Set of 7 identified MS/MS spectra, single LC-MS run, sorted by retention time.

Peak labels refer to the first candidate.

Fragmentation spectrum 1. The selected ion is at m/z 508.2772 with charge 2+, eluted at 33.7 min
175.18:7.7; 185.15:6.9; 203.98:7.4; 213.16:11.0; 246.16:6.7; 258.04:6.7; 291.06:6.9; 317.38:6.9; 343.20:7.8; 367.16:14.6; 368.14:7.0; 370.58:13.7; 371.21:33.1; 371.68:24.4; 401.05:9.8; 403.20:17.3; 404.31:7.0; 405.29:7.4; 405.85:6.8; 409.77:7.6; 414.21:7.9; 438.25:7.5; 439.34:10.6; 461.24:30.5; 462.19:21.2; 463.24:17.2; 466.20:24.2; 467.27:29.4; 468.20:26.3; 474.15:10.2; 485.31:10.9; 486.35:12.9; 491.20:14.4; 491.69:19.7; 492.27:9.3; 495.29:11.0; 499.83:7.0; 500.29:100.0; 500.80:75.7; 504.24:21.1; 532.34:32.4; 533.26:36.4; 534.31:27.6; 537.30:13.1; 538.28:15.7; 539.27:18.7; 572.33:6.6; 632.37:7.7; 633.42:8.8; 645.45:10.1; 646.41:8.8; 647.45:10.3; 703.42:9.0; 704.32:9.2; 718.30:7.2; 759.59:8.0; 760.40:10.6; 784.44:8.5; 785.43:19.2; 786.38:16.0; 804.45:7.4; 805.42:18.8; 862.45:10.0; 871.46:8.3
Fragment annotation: 175.18 -> y1 +R, 246.16 -> y2 +A, 317.38 -> y3 +A, 461.24 -> y5 +GS, 532.34 -> y6 +A, 645.45 -> y7 +I, 258.04 -> b2 +EQ, 371.21 -> b3 +L, 466.20 -> b4-H2O, 467.27 -> b4-NH3, 537.30 -> b5-H2O, 538.28 -> b5-NH3, 343.20 -> a3
Sequence: EQLIAGSAAR
ID confidence: secure, 99%
Mass error: -5.9 ppm | Protein: Uncharacterized protein (AB1Y20_009172, A0AB34K3F7) | Residues: 49-58 | Species: Prymnesium parvum

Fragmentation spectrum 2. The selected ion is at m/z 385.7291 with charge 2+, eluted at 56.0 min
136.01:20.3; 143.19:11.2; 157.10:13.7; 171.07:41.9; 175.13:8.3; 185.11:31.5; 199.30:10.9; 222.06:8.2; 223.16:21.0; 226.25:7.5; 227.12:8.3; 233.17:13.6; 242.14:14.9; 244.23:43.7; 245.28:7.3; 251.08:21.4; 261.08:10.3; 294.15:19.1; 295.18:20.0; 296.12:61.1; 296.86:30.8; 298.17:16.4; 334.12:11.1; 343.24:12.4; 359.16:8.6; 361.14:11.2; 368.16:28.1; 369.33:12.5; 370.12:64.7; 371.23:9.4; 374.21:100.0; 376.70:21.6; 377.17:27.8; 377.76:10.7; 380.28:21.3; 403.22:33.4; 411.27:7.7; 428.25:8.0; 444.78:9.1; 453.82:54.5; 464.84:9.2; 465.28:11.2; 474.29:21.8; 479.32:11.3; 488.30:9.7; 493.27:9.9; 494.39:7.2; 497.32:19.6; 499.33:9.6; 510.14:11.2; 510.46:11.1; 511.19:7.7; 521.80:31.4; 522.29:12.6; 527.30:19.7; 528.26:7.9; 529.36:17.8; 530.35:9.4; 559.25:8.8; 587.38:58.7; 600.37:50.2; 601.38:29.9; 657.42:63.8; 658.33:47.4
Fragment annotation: 244.23 -> y2 +PK, 343.24 -> y3 +V, 529.36 -> y4 +W, 600.37 -> y5 +A, 657.42 -> y6 +G, 171.07 -> b2 +LG, 242.14 -> b3 +A, 428.25 -> b4 +W, 527.30 -> b5 +V, 226.25 -> y2-H2O, 227.12 -> y2-NH3, 411.27 -> b4-NH3, 143.19 -> a2, 376.70 -> precursor-H2O^2+, 528.26 -> b5 13C
Sequence: LGAWVPK
ID confidence: secure, 99%
Mass error: -6.5 ppm | Protein: 6-phosphofructo-2-kinase domain-containing protein (AB1Y20_020485, A0AB34JXP8) | Residues: 367-373 | Species: Prymnesium parvum

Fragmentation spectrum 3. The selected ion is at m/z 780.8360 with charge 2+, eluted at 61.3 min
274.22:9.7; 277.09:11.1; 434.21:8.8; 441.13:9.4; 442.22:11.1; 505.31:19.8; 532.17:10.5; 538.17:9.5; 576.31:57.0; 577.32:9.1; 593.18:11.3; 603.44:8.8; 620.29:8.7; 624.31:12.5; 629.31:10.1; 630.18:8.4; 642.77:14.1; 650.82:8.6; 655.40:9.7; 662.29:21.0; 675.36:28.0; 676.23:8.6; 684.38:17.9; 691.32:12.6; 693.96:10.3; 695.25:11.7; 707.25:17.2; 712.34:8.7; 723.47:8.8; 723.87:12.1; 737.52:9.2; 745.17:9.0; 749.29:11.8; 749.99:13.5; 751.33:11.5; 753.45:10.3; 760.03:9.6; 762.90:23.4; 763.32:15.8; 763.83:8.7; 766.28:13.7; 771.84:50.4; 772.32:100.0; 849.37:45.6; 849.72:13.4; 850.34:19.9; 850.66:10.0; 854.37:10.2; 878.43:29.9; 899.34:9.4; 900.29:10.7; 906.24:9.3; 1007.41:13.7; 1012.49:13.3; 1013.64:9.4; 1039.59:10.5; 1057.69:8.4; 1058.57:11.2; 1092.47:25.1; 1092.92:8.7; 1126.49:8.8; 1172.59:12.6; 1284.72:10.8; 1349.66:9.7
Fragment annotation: 274.22 -> y2 +VR, 434.21 -> y3 +C(+57.02), 505.31 -> y4 +A, 576.31 -> y5 +A, 691.32 -> y6 +D, 849.37 -> y8 +AS, 1012.49 -> y9 +Y, 1126.49 -> y10 +N, 1284.72 -> y12 +TG, 642.77 -> y12^2+, 277.09 -> b2 +FE, 712.34 -> b6, 532.17 -> b5-NH3, 695.25 -> b6-NH3, 766.28 -> b7-NH3, 684.38 -> a6, 772.32 -> precursor-H2O^2+, 577.32 -> y5 13C, 1013.64 -> y9 13C
Sequence: FETGNYASDAAC(+57.02)VR
ID confidence: secure, 99%
Mass error: -6.4 ppm | Protein: AAA+ ATPase domain-containing protein (AB1Y20_015861, A0AB34K1E8) | Residues: 88-101 | Species: Prymnesium parvum

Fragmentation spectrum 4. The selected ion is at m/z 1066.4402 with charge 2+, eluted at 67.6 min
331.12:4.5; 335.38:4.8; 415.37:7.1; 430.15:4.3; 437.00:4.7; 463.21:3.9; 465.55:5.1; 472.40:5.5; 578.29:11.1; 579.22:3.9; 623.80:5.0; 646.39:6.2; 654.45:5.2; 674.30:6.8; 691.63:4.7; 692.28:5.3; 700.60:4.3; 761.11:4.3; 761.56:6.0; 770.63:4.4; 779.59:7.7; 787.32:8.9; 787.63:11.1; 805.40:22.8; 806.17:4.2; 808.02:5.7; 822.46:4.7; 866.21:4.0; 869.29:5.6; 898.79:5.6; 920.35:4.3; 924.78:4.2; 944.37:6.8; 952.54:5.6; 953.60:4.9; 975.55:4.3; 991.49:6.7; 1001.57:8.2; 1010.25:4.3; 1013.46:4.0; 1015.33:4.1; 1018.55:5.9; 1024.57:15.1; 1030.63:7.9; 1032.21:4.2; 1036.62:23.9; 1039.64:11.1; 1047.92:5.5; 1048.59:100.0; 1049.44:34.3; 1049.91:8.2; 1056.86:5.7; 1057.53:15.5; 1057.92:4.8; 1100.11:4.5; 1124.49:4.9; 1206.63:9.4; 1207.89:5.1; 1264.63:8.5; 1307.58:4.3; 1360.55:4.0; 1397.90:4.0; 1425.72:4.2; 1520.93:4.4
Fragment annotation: 335.38 -> y2 +C(+57.02)R, 463.21 -> y3 +Q, 578.29 -> y4 +D, 805.40 -> y6 +NL, 991.49 -> y8 +GE, 1206.63 -> y10 +NT, 1307.58 -> y11 +T, 654.45 -> y11^2+, 674.30 -> y5-NH3, 787.32 -> y6-H2O, 1124.49 -> b9-NH3, 1057.53 -> precursor-H2O^2+, 579.22 -> y4 13C
Sequence: QFLEC(+57.02)M(+15.99)TNTGENLDQC(+57.02)R
ID confidence: secure, 99%
Mass error: -5.2 ppm | Protein: CHCH domain-containing protein (AB1Y20_008365, A0AB34IUC2) | Residues: 106-122 | Species: Prymnesium parvum

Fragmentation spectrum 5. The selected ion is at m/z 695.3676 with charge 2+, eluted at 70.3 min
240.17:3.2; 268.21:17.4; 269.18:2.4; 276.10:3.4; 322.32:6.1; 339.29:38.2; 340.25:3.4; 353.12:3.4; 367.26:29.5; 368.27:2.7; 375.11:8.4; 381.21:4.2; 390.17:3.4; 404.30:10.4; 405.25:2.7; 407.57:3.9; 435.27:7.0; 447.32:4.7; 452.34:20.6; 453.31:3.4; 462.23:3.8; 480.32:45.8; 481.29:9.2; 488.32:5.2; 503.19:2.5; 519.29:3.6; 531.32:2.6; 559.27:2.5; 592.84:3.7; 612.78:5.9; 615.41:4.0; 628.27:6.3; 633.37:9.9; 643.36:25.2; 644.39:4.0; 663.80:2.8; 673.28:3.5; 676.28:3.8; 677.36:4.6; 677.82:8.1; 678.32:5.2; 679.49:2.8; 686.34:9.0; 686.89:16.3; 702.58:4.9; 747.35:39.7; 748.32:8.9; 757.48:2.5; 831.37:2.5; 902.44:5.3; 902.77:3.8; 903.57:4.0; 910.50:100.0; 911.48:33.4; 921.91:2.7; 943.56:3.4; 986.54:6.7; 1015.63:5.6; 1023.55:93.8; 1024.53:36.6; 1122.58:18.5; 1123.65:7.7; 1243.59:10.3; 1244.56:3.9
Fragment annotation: 404.30 -> y4, 519.29 -> y5 +D, 633.37 -> y6 +N, 747.35 -> y7 +N, 910.50 -> y8 +Y, 1023.55 -> y9 +I, 1122.58 -> y10 +V, 268.21 -> b3 +GPL, 367.26 -> b4 +V, 480.32 -> b5 +I, 643.36 -> b6 +Y, 757.48 -> b7 +N, 986.54 -> b9 +ND, 1243.59 -> b12 +SGI, 240.17 -> a3, 339.29 -> a4, 452.34 -> a5, 686.34 -> precursor-H2O^2+, 368.27 -> b4 13C, 405.25 -> y4 13C, 481.29 -> b5 13C, 644.39 -> b6 13C, 748.32 -> y7 13C, 911.48 -> y8 13C, 1024.53 -> y9 13C, 1123.65 -> y10 13C, 1244.56 -> b12 13C
Sequence: GPLVIYNNDSGIK
ID confidence: secure, 99%
Mass error: -6.7 ppm | Protein: Large ribosomal subunit protein uL4 C-terminal domain-containing protein (AB1Y20_014226, A0AB34IED7) | Residues: 203-215 | Species: Prymnesium parvum

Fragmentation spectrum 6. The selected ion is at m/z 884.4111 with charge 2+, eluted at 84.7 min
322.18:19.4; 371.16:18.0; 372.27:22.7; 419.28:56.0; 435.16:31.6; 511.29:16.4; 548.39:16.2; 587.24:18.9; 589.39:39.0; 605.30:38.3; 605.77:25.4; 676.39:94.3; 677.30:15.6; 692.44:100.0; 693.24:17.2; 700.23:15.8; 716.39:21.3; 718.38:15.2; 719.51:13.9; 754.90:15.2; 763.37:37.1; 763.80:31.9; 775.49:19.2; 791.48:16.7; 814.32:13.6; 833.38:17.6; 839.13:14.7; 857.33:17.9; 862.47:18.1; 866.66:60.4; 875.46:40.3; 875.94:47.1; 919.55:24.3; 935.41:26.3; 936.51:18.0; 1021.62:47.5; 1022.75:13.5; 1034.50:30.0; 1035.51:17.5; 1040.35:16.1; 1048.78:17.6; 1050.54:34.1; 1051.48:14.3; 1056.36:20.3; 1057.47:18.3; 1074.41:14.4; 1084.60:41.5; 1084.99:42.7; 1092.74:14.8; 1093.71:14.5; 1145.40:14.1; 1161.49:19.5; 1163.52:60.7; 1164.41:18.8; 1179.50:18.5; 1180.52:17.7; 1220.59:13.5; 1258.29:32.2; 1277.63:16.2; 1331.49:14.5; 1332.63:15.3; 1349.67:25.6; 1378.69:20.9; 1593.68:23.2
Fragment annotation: 419.28 -> y3 +LMR, 589.39 -> y5 +GL, 676.39 -> y6 +S, 775.49 -> y7 +V, 862.47 -> y8 +S, 919.55 -> y9 +G, 1034.50 -> y10 +D, 1163.52 -> y11 +E, 1277.63 -> y12 +N, 1378.69 -> y13 +T, 763.37 -> y14^2+ +M(+15.99), 605.30 -> b5, 1179.50 -> b11, 1349.67 -> b13 +GL, 1593.68 -> b15 +LM, 372.27 -> b3-H2O, 587.24 -> b5-H2O, 716.39 -> b6-H2O, 1074.41 -> b10-H2O, 1161.49 -> b11-H2O, 1332.63 -> b13-NH3, 875.46 -> precursor-H2O^2+, 677.30 -> y6 13C, 1035.51 -> y10 13C, 1164.41 -> y11 13C
Sequence: EIM(+15.99)TNEDGSVSGLLMR
ID confidence: secure, 99%
Mass error: -5.8 ppm | Protein: Amine oxidase (AB1Y20_001059, A0AB34KAK0) | Residues: 310-325 | Species: Prymnesium parvum

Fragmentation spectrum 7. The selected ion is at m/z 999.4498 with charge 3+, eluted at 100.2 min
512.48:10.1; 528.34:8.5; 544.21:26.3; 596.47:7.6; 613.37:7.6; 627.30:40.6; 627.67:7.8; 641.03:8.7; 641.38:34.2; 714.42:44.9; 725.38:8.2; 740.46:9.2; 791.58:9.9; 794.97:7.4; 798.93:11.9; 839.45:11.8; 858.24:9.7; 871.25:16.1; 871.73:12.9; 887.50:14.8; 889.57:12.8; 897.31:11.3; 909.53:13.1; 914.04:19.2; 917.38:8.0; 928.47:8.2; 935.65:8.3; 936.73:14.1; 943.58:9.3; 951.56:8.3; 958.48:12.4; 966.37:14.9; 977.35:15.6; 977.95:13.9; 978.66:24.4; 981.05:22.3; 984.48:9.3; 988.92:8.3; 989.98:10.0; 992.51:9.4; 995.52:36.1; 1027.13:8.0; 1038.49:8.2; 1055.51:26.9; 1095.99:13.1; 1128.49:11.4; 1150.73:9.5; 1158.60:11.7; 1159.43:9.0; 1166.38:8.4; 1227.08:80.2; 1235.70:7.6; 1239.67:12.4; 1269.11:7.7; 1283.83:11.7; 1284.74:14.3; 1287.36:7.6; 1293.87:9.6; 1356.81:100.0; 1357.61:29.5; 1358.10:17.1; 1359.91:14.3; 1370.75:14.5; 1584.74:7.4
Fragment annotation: 992.51 -> y9, 978.66 -> y17^2+, 1027.13 -> y18^2+ +P, 1055.51 -> y19^2+ +G, 1227.08 -> y22^2+ +PVF, 544.21 -> b5, 641.38 -> b6 +P, 740.46 -> b7 +V, 887.50 -> b8 +F, 871.25 -> b16^2+, 1038.49 -> b19^2+ +YTA, 1095.99 -> b20^2+ +D, 1269.11 -> b23^2+ +GEC(+57.02), 943.58 -> b17-H2O^2+, 613.37 -> a6
Sequence: DLEGEPVFGPDDLKVEYTADGEC(+57.02)EGVR
ID confidence: probable, 90%
Mass error: -3.9 ppm | Protein: Rab GDP dissociation inhibitor (AB1Y20_017789, A0AB34JPE9) | Residues: 272-298 | Species: Prymnesium parvum

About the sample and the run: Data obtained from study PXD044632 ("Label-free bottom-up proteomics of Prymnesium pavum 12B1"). In terms of species, the sample is from Prymnesium parvum. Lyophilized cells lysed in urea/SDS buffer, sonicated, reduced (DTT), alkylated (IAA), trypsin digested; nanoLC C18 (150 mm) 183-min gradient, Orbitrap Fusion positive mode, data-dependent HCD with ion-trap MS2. Sample details: strain: 12B1; material: lyophilized cell pellet; extract: tryptic peptides (urea/SDS lysate). Peptides were generated by digestion with trypsin. MS2 spectra: CID, acquired on Orbitrap Fusion. Low-resolution MS/MS; allow 0.5 m/z on fragment masses.